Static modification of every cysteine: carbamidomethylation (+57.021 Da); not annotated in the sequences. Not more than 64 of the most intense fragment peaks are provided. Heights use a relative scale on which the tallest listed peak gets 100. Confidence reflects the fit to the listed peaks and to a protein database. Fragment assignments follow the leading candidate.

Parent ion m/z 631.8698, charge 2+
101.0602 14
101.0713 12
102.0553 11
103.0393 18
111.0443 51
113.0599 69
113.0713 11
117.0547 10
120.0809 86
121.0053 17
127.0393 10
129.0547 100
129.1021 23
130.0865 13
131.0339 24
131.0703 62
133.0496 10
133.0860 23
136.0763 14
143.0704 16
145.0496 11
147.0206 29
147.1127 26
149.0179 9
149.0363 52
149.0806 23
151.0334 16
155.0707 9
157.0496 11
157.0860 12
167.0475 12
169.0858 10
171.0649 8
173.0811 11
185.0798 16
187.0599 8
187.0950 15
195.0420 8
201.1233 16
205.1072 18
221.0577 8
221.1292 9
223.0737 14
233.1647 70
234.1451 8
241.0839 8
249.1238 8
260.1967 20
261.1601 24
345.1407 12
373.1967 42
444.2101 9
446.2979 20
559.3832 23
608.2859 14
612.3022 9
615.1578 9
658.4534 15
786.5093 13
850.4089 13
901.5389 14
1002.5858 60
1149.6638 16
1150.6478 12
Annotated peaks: y1 +K 147.1127, y2 +L 260.1967, y4 +SV 446.2979, y5 +L 559.3832, y6 +V 658.4534, y7 +Q 786.5093, y8 +D 901.5389, y9 +T 1002.5858, y10 +F 1149.6638, b2 +IF 261.1601, y1-18 129.1021, y1-17 130.0865, a2 233.1647, internal-TDQ 345.1407, internal-TDQV 444.2101, immonium Q 101.0713, immonium F 120.0809
Proposed peptides: {"IFTDQVLSVLK": "99%"}
Modifications: none
Formula: C59H99N13O17
Monoisotopic mass: 1261.7282 Da
Bonds covered: 9 of 10
Measured neutral mass: 1261.725 Da
Stretches of unproven order: S8-V9

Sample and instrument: Sample source (organism): Homo sapiens. Sample conditions: material: high density lipoprotein (HDL) particles; clinical group: healthy control; fraction: SCX salt step 100 mM; method: 2D SCX/RP LC-MS/MS, Q Exactive. Spectra were acquired by HCD fragmentation.